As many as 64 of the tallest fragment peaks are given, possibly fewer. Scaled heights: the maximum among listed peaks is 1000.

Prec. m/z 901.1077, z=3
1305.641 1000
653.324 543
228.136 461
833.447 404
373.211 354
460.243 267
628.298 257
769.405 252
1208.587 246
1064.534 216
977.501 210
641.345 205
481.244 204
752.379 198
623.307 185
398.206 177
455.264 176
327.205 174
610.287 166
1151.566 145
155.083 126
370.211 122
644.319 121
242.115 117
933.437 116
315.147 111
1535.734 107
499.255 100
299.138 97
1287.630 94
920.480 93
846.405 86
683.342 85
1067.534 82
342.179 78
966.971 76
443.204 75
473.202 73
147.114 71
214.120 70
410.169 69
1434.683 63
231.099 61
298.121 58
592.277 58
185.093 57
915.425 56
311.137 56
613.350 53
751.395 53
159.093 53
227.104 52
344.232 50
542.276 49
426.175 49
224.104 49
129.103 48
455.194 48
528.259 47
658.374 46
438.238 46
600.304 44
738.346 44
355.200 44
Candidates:
- AAADAVQIFGGNGFNTDYPVEKLM[Oxidation]R selected as M+1	15%
- AAADAVQ[Deamidated]IFGGNGFNTDYPVEKLM[Oxidation]R	10%
- AAADAVQIFGGN[Deamidated]GFNTDYPVEKLM[Oxidation]R	10%
Annotated peaks (top candidate): 214.120 [b(3)]; 311.137 [b(4)-H2O]; 481.244 [b(6)-H2O]; 499.255 [b(6)]; 610.287 [b(7)-NH3]

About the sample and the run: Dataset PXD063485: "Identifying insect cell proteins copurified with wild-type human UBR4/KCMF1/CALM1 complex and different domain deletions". The material is from Trichoplusia ni. Conditions of this sample: strain: High Five cells; material: purified recombinant human UBR4/KCMF1/CALM1 complex with copurified insect proteins; extract: HisTrap affinity and size-exclusion purification. Proteins were cut into peptides with trypsin. Setup: Orbitrap Exploris 480, HCD.